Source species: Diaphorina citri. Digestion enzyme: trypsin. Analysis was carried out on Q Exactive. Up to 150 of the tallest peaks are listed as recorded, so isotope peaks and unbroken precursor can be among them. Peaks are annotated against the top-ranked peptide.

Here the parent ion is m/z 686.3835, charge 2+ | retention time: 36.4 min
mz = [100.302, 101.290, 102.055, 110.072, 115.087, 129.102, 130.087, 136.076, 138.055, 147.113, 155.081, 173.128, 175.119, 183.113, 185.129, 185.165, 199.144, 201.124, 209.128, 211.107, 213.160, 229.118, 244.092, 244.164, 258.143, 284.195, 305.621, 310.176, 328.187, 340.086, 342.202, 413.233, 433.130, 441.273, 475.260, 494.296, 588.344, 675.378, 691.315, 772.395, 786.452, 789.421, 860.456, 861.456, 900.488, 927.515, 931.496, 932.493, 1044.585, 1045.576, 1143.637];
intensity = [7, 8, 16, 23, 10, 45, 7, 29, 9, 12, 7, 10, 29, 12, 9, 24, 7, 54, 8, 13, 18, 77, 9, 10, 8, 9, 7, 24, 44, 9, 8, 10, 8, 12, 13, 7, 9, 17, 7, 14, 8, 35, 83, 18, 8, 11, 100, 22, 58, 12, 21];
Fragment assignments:
  175.119 y1 +R
  475.260 y4 +NSV
  588.344 y5 +I
  675.378 y6 +S
  789.421 y7 +N
  860.456 y8 +A
  931.496 y9 +A
  1044.585 y10 +L
  1143.637 y11 +V
  229.118 b2 +EV
  328.187 b3 +V
  441.273 b4 +L
  772.395 y7-NH3
  211.107 b2-H2O
  310.176 b3-H2O
  494.296 b5-H2O
  102.055 a1
  201.124 a2
  185.129 int LA
  185.165 int VL-CO
  199.144 int VV
  213.160 int VL
  284.195 int VLA
  861.456 y8 M+1
  932.493 y9 M+1
Putative IDs:
  EVVLAANSINSVR [99%]
Mods: none | Monoisotopic mass: 1370.7518 Da | Mass error: +0.5 ppm | Share of listed intensity explained: 71% | Cleavages seen: 9 of 12 | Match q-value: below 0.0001 | Species: Diaphorina citri | Residues whose order the peaks leave open: E1-V2, N10-V12